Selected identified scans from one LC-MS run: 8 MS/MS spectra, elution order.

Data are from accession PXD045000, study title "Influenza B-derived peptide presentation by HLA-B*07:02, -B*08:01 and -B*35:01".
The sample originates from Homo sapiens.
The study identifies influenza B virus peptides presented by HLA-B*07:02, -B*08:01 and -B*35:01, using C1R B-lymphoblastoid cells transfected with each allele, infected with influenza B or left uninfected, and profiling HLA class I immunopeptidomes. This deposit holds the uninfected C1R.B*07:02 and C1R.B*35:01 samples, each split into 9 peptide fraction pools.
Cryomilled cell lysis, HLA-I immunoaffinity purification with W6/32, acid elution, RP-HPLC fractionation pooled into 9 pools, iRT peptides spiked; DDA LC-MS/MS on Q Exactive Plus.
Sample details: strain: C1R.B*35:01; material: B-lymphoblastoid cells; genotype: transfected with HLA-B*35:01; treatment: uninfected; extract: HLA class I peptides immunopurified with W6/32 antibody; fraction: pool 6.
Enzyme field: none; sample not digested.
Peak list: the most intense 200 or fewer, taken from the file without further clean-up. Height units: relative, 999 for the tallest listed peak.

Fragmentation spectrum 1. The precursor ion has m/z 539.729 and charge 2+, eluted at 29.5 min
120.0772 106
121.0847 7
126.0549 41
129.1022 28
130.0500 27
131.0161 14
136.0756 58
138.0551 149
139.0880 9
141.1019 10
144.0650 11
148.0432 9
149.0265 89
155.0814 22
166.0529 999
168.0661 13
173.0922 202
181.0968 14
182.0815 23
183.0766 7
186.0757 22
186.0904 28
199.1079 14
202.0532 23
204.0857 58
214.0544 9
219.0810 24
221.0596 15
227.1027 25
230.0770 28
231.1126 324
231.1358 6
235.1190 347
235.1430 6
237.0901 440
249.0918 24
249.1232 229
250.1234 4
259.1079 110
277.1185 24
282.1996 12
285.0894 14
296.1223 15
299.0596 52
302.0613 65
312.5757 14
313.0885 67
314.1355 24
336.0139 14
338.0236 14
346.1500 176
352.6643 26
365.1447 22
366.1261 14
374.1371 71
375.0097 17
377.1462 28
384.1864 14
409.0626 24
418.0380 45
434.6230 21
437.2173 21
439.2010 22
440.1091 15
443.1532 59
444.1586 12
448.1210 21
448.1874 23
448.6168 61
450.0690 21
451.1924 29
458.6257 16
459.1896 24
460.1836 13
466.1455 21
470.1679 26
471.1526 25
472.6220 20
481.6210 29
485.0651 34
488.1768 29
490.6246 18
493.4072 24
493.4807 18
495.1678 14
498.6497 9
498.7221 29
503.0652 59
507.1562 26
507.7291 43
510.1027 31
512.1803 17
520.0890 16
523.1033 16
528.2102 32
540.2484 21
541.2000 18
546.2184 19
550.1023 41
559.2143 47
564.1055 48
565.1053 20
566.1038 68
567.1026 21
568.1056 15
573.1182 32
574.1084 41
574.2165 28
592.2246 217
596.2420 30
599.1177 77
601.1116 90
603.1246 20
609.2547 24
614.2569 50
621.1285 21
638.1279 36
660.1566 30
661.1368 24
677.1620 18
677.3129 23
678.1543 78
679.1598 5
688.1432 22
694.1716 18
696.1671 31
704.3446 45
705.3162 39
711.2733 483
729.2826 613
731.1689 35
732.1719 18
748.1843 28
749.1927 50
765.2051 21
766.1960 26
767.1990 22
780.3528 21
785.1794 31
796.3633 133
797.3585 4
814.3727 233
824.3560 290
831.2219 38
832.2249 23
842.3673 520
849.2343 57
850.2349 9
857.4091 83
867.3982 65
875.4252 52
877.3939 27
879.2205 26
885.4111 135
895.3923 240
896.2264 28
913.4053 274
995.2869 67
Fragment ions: 136.0756: imm(Y); 148.0432: y1-18; 166.0529: y1; 173.0922: y2-64; 199.1079: PE-28 internal; 219.0810: y2-18; 227.1027: PE internal; 235.1190: b2; 237.0901: y2; 296.1223: PES-18 internal; 314.1355: PES internal; 346.1500: b3-18; 365.1447: b6^2; 366.1261: SYD internal; 451.1924: b4; 495.1678: ESYD internal; 507.7291: precursor-64^2; 592.2246: PESYD internal; 596.2420: b5-18; 614.2569: b5; 711.2733: b6-18; 729.2826: b6; 814.3727: a7; 824.3560: b7-18; 842.3673: b7; 877.3939: y8-64; 885.4111: a8; 895.3923: b8-18; 913.4053: b8
Top hit: HPESYDIAM(+15.99)
Estimated probability: 99%
Order not shown by the fragments: H1-P2, E3-S4

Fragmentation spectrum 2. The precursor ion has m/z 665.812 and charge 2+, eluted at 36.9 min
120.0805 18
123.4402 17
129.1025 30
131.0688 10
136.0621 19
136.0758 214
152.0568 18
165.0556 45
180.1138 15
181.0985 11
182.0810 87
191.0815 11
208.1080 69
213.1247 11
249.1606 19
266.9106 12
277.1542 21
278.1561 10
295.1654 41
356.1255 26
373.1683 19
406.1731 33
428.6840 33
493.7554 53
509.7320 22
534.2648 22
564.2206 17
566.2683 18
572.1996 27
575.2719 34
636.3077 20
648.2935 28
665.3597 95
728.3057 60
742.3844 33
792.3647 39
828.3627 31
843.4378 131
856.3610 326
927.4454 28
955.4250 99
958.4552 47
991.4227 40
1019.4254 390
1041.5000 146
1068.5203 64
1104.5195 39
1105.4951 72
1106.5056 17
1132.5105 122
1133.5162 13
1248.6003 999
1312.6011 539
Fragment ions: 136.0758: imm(Y); 182.0810: y1; 208.1080: b2-18; 277.1542: y2-18; 278.1561: y2-18 13C; 295.1654: y2; 356.1255: b3-17; 373.1683: b6^2; 428.6840: b7-17^2; 566.2683: b9-18^2; 572.1996: b5-17; 575.2719: b9^2; 728.3057: b6-17; 742.3844: y5; 843.4378: y6; 856.3610: b7-17; 958.4552: y7; 1019.4254: b8-17; 1041.5000: y8-64; 1105.4951: y8; 1106.5056: y8 13C; 1132.5105: b9-17; 1133.5162: b9-17 13C
Top hit: QPM(+15.99)DTRQYLY
Estimated probability: 99%
Order not shown by the fragments: Q1-P2, Q7-Y8

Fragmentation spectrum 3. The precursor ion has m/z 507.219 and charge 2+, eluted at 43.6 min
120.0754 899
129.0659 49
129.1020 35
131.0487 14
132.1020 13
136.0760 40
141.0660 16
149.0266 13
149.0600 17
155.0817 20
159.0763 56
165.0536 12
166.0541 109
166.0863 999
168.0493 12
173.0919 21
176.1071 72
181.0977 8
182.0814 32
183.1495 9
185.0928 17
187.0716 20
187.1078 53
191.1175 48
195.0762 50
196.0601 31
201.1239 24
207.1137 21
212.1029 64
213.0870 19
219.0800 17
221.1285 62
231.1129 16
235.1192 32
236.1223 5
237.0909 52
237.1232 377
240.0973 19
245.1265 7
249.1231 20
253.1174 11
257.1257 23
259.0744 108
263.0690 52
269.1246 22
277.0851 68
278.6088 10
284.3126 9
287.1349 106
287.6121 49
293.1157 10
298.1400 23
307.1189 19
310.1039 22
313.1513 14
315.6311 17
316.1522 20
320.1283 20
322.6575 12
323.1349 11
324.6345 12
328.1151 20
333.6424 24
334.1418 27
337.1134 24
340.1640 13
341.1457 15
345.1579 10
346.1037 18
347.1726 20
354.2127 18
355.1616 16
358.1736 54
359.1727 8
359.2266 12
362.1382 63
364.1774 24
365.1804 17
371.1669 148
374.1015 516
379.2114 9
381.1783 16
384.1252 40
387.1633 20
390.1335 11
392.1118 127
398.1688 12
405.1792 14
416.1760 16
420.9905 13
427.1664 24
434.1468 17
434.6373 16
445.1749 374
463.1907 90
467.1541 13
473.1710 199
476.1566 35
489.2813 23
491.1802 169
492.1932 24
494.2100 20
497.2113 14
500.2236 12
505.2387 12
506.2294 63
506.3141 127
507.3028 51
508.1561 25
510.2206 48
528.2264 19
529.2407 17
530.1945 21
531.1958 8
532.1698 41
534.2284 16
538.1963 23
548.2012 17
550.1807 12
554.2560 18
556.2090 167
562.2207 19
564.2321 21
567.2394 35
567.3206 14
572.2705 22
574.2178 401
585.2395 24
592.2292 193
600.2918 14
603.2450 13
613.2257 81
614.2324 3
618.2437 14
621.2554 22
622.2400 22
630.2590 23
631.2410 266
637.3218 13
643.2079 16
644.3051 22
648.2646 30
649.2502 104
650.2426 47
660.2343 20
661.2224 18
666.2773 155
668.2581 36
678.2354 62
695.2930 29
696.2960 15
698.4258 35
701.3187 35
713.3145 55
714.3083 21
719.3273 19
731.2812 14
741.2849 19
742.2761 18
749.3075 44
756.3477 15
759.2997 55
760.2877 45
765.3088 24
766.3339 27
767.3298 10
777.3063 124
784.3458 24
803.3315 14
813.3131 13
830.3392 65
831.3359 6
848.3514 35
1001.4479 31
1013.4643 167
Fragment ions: 141.0660: TG-18 internal; 159.0763: TG internal; 166.0863: y1; 201.1239: VT internal; 213.0870: b2-64; 237.1232: y2; 257.1257: GQA internal; 259.0744: b2-18; 263.0690: M(+15.99)D internal; 269.1246: TGQ-18 internal; 277.0851: b2; 287.1349: TGQ internal; 298.1400: DVT-18 internal; 316.1522: DVT internal; 328.1151: b3-64; 347.1726: y3-18; 358.1736: TGQA internal; 362.1382: M(+15.99)DV internal; 374.1015: b3-18; 392.1118: b3; 405.1792: y4-17; 473.1710: b4-18; 491.1802: b4; 505.2387: y5-18; 528.2264: b5-64; 564.2321: a5; 574.2178: b5-18; 592.2292: b5; 621.2554: a6; 631.2410: b6-18; 649.2502: b6; 713.3145: b7-64; 759.2997: b7-18; 760.2877: b7-17; 777.3063: b7; 784.3458: b8-64; 830.3392: b8-18; 831.3359: b8-18 13C; 848.3514: b8
Top hit: EM(+15.99)DVTGQAF
Estimated probability: 99%
Order not shown by the fragments: E1-M2

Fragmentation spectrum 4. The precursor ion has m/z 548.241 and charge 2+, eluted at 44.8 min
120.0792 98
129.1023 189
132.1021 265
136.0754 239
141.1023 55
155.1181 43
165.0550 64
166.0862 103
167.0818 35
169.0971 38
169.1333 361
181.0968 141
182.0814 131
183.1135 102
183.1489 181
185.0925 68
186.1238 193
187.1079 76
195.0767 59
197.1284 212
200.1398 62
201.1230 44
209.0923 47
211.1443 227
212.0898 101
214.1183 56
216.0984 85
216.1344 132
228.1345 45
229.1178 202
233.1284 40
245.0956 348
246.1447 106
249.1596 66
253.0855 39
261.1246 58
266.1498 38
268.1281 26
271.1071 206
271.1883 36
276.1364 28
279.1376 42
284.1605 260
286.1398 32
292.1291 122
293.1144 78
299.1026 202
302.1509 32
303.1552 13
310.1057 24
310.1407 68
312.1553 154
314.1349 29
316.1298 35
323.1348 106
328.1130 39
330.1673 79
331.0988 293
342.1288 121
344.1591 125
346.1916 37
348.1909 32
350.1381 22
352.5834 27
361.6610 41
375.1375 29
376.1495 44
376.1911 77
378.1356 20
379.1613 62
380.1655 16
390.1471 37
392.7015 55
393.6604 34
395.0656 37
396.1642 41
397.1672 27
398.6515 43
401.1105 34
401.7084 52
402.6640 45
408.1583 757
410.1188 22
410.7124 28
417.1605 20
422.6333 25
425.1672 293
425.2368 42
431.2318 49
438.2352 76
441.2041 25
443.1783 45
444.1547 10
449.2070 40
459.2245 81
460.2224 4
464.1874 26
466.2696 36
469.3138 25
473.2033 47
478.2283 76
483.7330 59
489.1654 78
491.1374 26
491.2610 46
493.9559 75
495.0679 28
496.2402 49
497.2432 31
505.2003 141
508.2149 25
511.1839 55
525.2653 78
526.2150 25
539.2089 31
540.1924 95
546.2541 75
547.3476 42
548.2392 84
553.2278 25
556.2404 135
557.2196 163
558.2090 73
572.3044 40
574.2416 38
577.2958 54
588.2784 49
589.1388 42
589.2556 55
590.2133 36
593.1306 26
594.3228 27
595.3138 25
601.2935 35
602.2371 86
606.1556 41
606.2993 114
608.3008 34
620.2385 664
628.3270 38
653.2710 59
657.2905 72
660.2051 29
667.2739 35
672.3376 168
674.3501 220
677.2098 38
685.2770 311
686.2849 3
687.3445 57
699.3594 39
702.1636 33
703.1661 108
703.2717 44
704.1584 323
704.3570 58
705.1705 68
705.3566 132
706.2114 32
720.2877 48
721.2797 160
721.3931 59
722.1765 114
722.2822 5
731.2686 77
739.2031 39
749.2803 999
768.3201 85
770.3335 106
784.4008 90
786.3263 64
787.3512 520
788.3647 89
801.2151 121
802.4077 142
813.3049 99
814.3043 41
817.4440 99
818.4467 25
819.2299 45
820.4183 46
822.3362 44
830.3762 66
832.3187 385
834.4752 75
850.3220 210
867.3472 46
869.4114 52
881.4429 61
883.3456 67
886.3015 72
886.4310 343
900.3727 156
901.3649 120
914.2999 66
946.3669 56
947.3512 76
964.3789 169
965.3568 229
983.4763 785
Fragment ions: 132.1021: y1; 136.0754: imm(Y); 181.0968: b2-64; 228.1345: y2-18; 229.1178: y2-17; 245.0956: b2; 246.1447: y2; 330.1673: y3-17; 342.1288: PDE internal; 344.1591: b3-64; 376.1495: YPD internal; 390.1471: b3-18; 408.1583: b3; 443.1783: PDET internal; 473.2033: PYPD internal; 548.2392: precursor^2; 556.2404: b5-64; 557.2196: PDETN internal; 620.2385: b5; 731.2686: b6-18; 749.2803: b6; 786.3263: b7-64; 822.3362: a7; 832.3187: b7-18; 850.3220: b7; 900.3727: b8-64; 946.3669: b8-18; 947.3512: b8-17; 964.3789: b8
Top hit: M(+15.99)PYPDETNL
Estimated probability: 95%
Order not shown by the fragments: M1-P2, P4-D5
Another precursor seems to contribute: IPVDFSKQY (2+), giving 182.0814: y1; 211.1443: b2; 310.1407: y2; 425.2368: b4; 438.2352: y3; 525.2653: y4; 572.3044: b5; 672.3376: y5; 886.4310: y7; 983.4763: y8

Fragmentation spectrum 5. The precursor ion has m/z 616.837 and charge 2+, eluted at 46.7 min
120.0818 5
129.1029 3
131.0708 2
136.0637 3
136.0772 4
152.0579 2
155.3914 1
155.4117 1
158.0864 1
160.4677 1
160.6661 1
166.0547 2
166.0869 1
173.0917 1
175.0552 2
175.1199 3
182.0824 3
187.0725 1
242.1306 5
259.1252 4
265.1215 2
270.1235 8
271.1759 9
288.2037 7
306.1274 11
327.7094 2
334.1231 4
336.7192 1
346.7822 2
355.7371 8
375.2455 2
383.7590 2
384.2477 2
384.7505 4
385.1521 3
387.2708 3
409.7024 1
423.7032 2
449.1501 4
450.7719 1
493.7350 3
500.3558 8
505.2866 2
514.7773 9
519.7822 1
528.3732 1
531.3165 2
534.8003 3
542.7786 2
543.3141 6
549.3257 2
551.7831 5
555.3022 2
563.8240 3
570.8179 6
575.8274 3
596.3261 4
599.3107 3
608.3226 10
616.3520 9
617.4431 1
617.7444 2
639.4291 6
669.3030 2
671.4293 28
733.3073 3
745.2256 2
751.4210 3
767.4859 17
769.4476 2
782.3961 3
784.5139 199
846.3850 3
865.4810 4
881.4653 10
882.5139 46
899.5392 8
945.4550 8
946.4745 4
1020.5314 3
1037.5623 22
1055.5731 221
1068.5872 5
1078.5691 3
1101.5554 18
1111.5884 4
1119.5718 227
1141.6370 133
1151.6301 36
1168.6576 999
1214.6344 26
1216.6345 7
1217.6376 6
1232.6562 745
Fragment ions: 270.1235: b2-64; 271.1759: y2-17; 288.2037: y2; 306.1274: a2; 334.1231: b2; 384.2477: y6-17^2; 385.1521: b3-64; 387.2708: y3; 423.7032: b6^2; 449.1501: b3; 500.3558: y4; 534.8003: y8-17^2; 542.7786: b8-17^2; 543.3141: y8^2; 608.3226: precursor-17^2; 639.4291: y5-17; 733.3073: b5; 767.4859: y6-17; 782.3961: b6-64; 784.5139: y6; 846.3850: b6; 881.4653: b7-64; 882.5139: y7-17; 899.5392: y7; 945.4550: b7; 1037.5623: b8-64; 1068.5872: y8-17; 1101.5554: b8; 1232.6562: precursor
Top hit: M(+15.99)WDQRLVRL
Estimated probability: 90%
Order not shown by the fragments: Q4-R5

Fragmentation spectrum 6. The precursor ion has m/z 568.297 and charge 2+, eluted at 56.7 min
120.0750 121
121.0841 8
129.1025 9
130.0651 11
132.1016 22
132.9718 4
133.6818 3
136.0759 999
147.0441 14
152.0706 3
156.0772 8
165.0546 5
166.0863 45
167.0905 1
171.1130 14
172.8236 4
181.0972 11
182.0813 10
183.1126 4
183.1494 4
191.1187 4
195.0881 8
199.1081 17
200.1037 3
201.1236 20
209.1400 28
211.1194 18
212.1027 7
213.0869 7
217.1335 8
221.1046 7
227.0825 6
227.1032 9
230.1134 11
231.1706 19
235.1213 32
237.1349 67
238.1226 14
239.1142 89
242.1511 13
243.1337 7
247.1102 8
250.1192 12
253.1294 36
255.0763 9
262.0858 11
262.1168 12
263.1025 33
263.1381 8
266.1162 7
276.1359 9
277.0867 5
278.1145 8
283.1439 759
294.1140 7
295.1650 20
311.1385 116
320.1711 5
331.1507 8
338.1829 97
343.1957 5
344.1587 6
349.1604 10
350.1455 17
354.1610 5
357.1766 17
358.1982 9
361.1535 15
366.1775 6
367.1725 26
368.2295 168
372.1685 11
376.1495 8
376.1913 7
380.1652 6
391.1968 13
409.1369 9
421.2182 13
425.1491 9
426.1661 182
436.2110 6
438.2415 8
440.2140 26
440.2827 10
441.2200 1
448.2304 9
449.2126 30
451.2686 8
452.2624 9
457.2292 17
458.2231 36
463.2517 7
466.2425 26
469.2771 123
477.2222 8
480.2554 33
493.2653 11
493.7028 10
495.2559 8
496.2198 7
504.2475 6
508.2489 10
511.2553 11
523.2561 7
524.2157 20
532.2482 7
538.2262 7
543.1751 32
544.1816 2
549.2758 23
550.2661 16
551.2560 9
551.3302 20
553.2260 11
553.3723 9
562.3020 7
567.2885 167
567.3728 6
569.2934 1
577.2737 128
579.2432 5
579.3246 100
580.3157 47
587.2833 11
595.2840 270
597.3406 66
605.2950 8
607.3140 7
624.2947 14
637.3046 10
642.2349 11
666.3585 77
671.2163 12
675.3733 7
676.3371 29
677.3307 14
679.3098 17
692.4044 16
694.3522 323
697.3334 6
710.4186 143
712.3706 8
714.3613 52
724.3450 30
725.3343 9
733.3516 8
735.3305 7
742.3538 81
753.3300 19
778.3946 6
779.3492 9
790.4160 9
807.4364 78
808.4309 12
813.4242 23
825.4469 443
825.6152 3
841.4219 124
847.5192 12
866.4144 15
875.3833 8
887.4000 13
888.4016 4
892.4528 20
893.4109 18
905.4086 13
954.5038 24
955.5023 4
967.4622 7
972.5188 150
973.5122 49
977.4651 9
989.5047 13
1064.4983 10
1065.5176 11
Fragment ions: 132.1016: y1; 136.0759: imm(Y); 209.1400: HV-28 internal; 211.1194: TH-28 internal; 212.1027: QT-18 internal; 221.1046: TH-18 internal; 230.1134: QT internal; 231.1706: y2; 237.1349: HV internal; 239.1142: TH internal; 242.1511: LQ internal; 263.1025: FD internal; 283.1439: a2; 311.1385: b2; 320.1711: THV-18 internal; 338.1829: THV internal; 343.1957: LQT internal; 349.1604: QTH-18 internal; 357.1766: DLQ internal; 367.1725: QTH internal; 368.2295: y3; 426.1661: b3; 451.2686: y4-18; 458.2231: DLQT internal; 466.2425: QTHV internal; 469.2771: y4; 480.2554: LQTH internal; 504.2475: FDLQ internal; 579.3246: y5-18; 580.3157: y5-17; 597.3406: y5; 692.4044: y6-18; 710.4186: y6; 807.4364: y7-18; 825.4469: y7; 887.4000: b7-18; 888.4016: b7-18 13C; 905.4086: b7; 954.5038: y8-18; 955.5023: y8-18 13C; 972.5188: y8
Top hit: YFDLQTHVI
Estimated probability: 99%
Order not shown by the fragments: none

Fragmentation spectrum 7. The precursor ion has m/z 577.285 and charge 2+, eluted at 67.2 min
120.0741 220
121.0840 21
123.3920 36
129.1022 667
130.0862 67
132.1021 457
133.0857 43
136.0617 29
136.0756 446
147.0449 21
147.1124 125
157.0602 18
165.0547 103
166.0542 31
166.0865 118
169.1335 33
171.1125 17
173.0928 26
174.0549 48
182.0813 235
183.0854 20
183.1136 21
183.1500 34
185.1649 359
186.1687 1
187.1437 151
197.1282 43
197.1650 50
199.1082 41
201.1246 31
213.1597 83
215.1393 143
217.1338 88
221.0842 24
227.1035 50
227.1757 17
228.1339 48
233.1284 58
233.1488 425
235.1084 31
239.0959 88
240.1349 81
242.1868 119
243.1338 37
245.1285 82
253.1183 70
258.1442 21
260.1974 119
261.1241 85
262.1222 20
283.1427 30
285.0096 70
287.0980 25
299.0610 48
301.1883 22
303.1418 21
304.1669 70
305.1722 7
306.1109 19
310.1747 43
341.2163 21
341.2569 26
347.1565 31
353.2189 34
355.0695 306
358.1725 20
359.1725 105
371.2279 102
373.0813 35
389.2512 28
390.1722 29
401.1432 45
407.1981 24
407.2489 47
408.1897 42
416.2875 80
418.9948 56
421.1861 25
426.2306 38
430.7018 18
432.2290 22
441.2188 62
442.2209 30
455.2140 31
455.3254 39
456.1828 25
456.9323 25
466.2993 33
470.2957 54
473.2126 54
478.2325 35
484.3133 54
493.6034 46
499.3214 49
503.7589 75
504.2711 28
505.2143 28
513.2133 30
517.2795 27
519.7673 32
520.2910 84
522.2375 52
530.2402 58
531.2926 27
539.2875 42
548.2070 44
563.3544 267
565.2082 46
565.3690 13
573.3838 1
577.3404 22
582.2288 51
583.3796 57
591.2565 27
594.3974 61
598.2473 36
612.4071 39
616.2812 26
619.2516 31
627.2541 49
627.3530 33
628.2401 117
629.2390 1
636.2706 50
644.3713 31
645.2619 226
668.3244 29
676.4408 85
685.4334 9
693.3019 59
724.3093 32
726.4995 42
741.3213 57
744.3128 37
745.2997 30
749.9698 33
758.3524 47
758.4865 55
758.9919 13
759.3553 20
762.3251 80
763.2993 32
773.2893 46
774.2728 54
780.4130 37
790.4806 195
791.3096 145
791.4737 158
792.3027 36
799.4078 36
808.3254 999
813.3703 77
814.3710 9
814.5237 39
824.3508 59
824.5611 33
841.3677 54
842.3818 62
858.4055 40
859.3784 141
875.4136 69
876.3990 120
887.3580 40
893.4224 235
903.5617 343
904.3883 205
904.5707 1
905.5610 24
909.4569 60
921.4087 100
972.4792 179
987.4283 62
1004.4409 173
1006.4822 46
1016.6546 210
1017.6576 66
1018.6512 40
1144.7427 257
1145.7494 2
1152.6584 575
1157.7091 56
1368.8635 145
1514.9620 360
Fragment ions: 132.1021: y1; 136.0756: imm(Y); 215.1393: y2-18; 233.1284: a2; 233.1488: y2; 261.1241: b2; 287.0980: NGD internal; 359.1725: PFN internal; 401.1432: NNGD internal; 408.1897: b3; 473.2126: PFNN internal; 505.2143: b4-17; 522.2375: b4; 619.2516: b5-17; 636.2706: b5; 645.2619: PFNNGD internal; 693.3019: b6; 791.3096: b7-17; 808.3254: b7; 875.4136: y8-18; 876.3990: y8-17; 893.4224: y8; 904.3883: b8-17; 921.4087: b8; 972.4792: y9-18; 1004.4409: b9-18
Top hit: YPFNNGDLTI
Estimated probability: 99%
Order not shown by the fragments: Y1-P2

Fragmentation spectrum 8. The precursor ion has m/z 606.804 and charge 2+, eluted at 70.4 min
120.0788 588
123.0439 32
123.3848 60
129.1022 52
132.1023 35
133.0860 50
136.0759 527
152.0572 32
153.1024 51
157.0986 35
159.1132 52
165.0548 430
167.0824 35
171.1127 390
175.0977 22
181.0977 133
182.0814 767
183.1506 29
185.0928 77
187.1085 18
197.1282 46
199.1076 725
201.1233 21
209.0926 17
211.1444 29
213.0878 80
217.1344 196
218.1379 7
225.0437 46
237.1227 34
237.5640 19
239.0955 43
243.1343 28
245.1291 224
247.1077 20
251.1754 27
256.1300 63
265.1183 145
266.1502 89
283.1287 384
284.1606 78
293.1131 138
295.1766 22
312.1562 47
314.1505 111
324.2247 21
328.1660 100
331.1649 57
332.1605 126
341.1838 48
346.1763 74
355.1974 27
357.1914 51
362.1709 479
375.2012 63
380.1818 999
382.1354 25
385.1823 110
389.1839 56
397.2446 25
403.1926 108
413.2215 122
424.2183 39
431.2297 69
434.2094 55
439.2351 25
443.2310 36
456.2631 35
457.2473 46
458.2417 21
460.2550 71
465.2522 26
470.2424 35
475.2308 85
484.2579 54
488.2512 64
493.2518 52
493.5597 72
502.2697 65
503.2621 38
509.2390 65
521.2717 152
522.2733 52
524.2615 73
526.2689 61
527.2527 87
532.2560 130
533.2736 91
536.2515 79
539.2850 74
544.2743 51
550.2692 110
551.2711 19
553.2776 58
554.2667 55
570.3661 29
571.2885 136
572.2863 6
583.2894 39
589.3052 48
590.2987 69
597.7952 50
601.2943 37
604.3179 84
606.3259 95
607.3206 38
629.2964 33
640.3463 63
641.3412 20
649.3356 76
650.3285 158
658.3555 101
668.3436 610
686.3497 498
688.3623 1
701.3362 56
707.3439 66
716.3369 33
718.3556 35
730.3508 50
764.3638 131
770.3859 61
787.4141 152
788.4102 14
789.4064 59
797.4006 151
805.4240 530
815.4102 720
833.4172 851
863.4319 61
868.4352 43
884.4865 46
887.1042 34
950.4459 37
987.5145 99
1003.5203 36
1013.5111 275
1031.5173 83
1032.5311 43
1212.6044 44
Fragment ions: 120.0788: imm(F); 129.1022: VG-28 internal; 136.0759: imm(Y); 157.0986: VG internal; 159.1132: SV-28 internal; 167.0824: PS-18 internal; 171.1127: PT-28 internal; 181.0977: PT-18 internal; 182.0814: y1; 185.0928: PS internal; 187.1085: SV internal; 199.1076: PT internal; 217.1344: a2; 218.1379: a2 13C; 245.1291: b2; 256.1300: GPT internal; 265.1183: y2-18; 266.1502: PSV-18 internal; 283.1287: y2; 284.1606: PSV internal; 314.1505: b3-18; 328.1660: PTF-18 internal; 332.1605: b3; 341.1838: PSVG internal; 346.1763: PTF internal; 355.1974: VGPT internal; 362.1709: y3-18; 380.1818: y3; 413.2215: b4-18; 431.2297: b4; 443.2310: PTFP internal; 460.2550: a5; 470.2424: b5-18; 488.2512: b5; 509.2390: y4-18; 527.2527: y4; 539.2850: PSVGPT internal; 544.2743: PTFPT internal; 597.7952: precursor-18^2; 658.3555: a7; 668.3436: b7-18; 686.3497: b7; 707.3439: y6-18; 764.3638: y7-18; 805.4240: a8; 815.4102: b8-18; 833.4172: b8; 863.4319: y8-18; 1003.5203: a10; 1013.5111: b10-18; 1031.5173: b10
Top hit: FPSVGPTFPTY
Estimated probability: 98%
Order not shown by the fragments: F1-P2, P6-T7